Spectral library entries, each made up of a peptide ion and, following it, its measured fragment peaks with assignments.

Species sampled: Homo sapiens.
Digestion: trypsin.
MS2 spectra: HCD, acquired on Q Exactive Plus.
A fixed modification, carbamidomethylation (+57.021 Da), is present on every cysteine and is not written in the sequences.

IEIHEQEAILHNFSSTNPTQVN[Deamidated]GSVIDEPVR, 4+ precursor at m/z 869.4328
- 110.071 108 [H immonium]
- 129.103 43
- 171.113 127 [int PT-CO]
- 175.119 47 [y(1)]
- 181.098 182 [int PT-H2O]
- 199.108 66 [int PT]
- 215.102 43 [int VN[Deamidated]]
- 243.134 78 [b(2)]
- 295.141 67
- 309.156 118 [int PTQ-H2O]
- 310.215 65
- 327.167 200 [int PTQ]
- 371.241 135 [y(3)]
- 493.278 44 [b(4)]
- 500.283 224 [y(4)]
- 580.297 44 [b(10)-NH3++]
- 593.309 169 [y(11)++]
- 605.630 79
- 615.309 203 [y(5)]
- 622.329 45 [b(5)]
- 623.304 42
- 643.650 44
- 648.335 111 [b(11)-H2O++]
- 657.347 83 [b(11)++]
- 700.346 67
- 706.353 44
- 706.683 101
- 709.679 127
- 714.373 107 [b(12)++]
- 714.865 76
- 715.358 103
- 721.368 68 [b(19)+++]
- 721.697 111 [b(19)+++ isotope]
- 728.395 344 [y(6)]
- 748.379 51
- 752.365 57
- 756.388 72 [y(14)++]
- 756.892 109 [y(14)++ isotope]
- 758.042 63
- 787.901 110 [b(13)++]
- 791.063 52
- 797.064 59 [b(21)+++]
- 827.465 189 [y(7)]
- 831.415 126 [b(14)++]
- 852.455 56
- 860.435 92
- 860.919 76
- 861.166 62
- 861.414 109 [b(7)-H2O]
- 865.183 92 [precursor-NH3++++]
- 865.431 141 [precursor-NH3++++ isotope]
- 874.940 91 [b(15)++]
- 875.440 136 [b(15)++ isotope]
- 879.424 54 [b(7)]
- 907.458 80 [y(17)++]
- 907.948 93
- 914.499 148 [y(8)]
- 916.450 238 [b(25)+++]
- 925.468 112 [b(16)++]
- 925.955 112
- 928.465 123
- 950.453 113 [b(8)]
- 952.449 50
- 959.974 70
- 960.468 96
- 964.968 54
- 965.460 90
- 968.475 104
- 968.997 101
- 971.508 161 [y(9)]
- 972.527 70
- 973.475 332 [b(17)-H2O++]
- 982.480 951 [b(17)++]
- 990.946 93
- 1002.004 70
- 1039.983 55
- 1040.487 127
- 1059.521 57
- 1063.529 130 [b(9)]
- 1068.526 64 [y(10)-H2O]
- 1069.527 90 [y(10)-NH3]
- 1072.530 148 [b(19)-H2O++]
- 1073.011 213 [b(19)-NH3++]
- 1073.528 154
- 1081.015 57
- 1081.536 145 [b(19)++]
- 1086.542 999 [y(10)]
- 1089.512 90
- 1090.019 144
- 1116.026 66
- 1136.557 108 [b(20)-H2O++]
- 1145.570 142 [b(20)++]
- 1167.580 56
- 1176.628 72 [b(10)]
- 1185.609 473 [y(11)]
- 1195.594 76
- 1295.665 62 [b(11)-H2O]
- 1296.627 51 [y(12)-NH3]
- 1297.661 66
- 1313.670 223 [b(11)]
Posterior probability: 0.99

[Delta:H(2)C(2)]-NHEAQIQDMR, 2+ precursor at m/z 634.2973
- 110.071 513 [H immonium]
- 116.072 69
- 120.081 79
- 129.102 756
- 130.086 129
- 133.043 66
- 136.076 183
- 141.102 85
- 143.118 67
- 147.113 192
- 150.059 367
- 169.097 204
- 173.129 188
- 175.119 331 [y(1)]
- 200.141 89
- 215.140 89
- 217.080 64
- 226.157 70
- 233.104 230
- 235.083 351
- 243.134 215
- 244.166 70
- 250.131 248 [a(2)]
- 251.150 80
- 261.092 315
- 278.125 435 [b(2)]
- 306.160 999 [y(2)]
- 314.172 83
- 333.190 126
- 364.126 77
- 390.141 161 [b(3)-NH3]
- 407.169 228 [b(3)]
- 421.192 104 [y(3)]
- 446.272 124
- 478.205 157 [b(4)]
- 492.566 79
- 521.749 93
- 529.265 79
- 533.229 168
- 533.728 260
- 549.244 183 [y(4)]
- 564.267 245 [y(9)++]
- 564.783 91
- 569.263 127
- 577.262 86
- 582.282 72
- 589.234 112 [b(5)-NH3]
- 595.261 338
- 603.766 157
- 604.263 830
- 612.776 229
- 620.057 75
- 625.780 487 [precursor-NH3++]
- 630.711 73
- 662.328 196 [y(5)]
- 702.305 83
- 765.317 108
- 766.326 132
- 790.385 273 [y(6)]
- 861.426 929 [y(7)]
- 897.363 150
- 945.423 105
- 962.436 197 [b(8)]
- 969.401 132
- 972.465 109 [y(8)-H2O]
- 990.468 934 [y(8)]
- 1042.502 105
- 1066.472 78
Posterior probability: 0.85

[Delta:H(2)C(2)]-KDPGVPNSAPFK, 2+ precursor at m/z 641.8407
- 110.072 163
- 115.087 63
- 127.123 116 [a(1)]
- 129.102 493 [y(1)-H2O]
- 136.076 266
- 147.113 122 [y(1)]
- 155.118 364 [b(1)]
- 173.129 711
- 175.120 192
- 198.124 89
- 201.122 133
- 207.113 187
- 226.119 196
- 252.136 111 [b(2)-H2O]
- 258.147 59
- 270.144 750 [b(2)]
- 289.080 60
- 391.231 304 [y(3)]
- 393.485 63
- 435.205 118
- 462.268 70 [y(4)]
- 507.269 76 [y(10)++]
- 507.768 80 [y(10)++ isotope]
- 516.241 123
- 523.289 153 [b(5)]
- 524.068 76
- 524.757 668
- 533.004 79
- 534.273 124
- 552.270 69
- 623.317 138
- 624.302 81
- 633.333 449 [precursor-NH3++]
- 663.315 293
- 694.342 123
- 715.939 78
- 760.394 481 [y(7)]
- 816.149 91
- 823.392 313
- 823.945 82
- 824.384 91
- 874.468 100
- 892.435 128 [b(9)]
- 916.481 95 [y(9)]
- 938.497 169
- 938.982 87
- 951.458 121
- 1013.545 999 [y(10)]
- 1014.534 444
- 1048.502 219
- 1064.445 182
- 1065.463 106
- 1082.453 533
- 1128.574 129 [y(11)]
Posterior probability: 0.90

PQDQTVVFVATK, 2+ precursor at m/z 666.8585
- 115.087 330
- 118.116 93
- 120.081 186 [F immonium]
- 129.065 91
- 129.103 214 [y(1)-H2O]
- 136.075 92
- 141.166 85
- 147.113 251 [y(1)]
- 198.124 427 [a(2)]
- 226.119 981 [b(2)]
- 248.161 566 [y(2)]
- 319.196 505 [y(3)]
- 341.147 370 [b(3)]
- 418.268 230 [y(4)]
- 438.160 152
- 458.235 166
- 469.205 257 [b(4)]
- 507.766 196
- 543.278 136
- 565.332 442 [y(5)]
- 570.251 119 [b(5)]
- 609.328 266 [y(11)-H2O++]
- 618.332 120 [y(11)++]
- 657.857 217 [precursor-H2O++]
- 658.348 579 [precursor-NH3++]
- 664.403 361 [y(6)]
- 669.321 143 [b(6)]
- 763.472 223 [y(7)]
- 768.388 308 [b(7)]
- 864.516 379 [y(8)]
- 915.458 261 [b(8)]
- 975.547 100 [y(9)-NH3]
- 992.582 205 [y(9)]
- 1014.510 114 [b(9)]
- 1107.605 999 [y(10)]
- 1219.667 116
- 1235.654 285 [y(11)]
Posterior probability: 0.99

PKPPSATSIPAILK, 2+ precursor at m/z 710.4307
- 110.071 16
- 120.081 117
- 129.102 164 [y(1)-H2O]
- 130.086 15 [y(1)-NH3]
- 131.081 10 [int SA-CO]
- 147.113 52 [y(1)]
- 159.076 14 [int SA]
- 162.092 10
- 173.092 11 [int AT]
- 175.119 24
- 201.087 30
- 207.113 54
- 209.103 16
- 211.144 13 [int IP]
- 217.097 71
- 226.155 95 [b(2)]
- 235.107 51
- 245.076 18
- 246.155 24
- 254.150 40
- 260.197 36 [y(2)]
- 288.135 67
- 296.161 10
- 306.145 12
- 316.113 27
- 359.240 12
- 403.146 13
- 407.189 14
- 435.185 15
- 473.283 28
- 532.197 17
- 541.368 40 [y(5)]
- 549.332 59 [y(11)++]
- 550.214 12
- 560.315 136 [b(6)-H2O]
- 572.784 16
- 585.212 10
- 588.850 17 [y(12)-H2O++]
- 597.858 999 [y(12)++]
- 603.232 10
- 654.342 32
- 657.338 17
- 657.841 65
- 661.247 10
- 661.906 23 [y(13)++]
- 673.398 136
- 744.436 152
- 822.441 30
- 823.426 11
- 842.533 12 [y(8)]
- 855.467 15
- 873.477 109
- 913.567 10 [y(9)]
- 935.520 45
- 970.464 17
- 988.504 197
- 1000.615 19
- 1048.600 26
- 1097.658 60 [y(11)]
- 1099.554 17
- 1100.583 10
- 1117.547 126
- 1160.651 14
- 1161.659 18
- 1188.585 124
- 1194.711 119 [y(12)]
- 1213.672 11
- 1275.617 53
Posterior probability: 0.99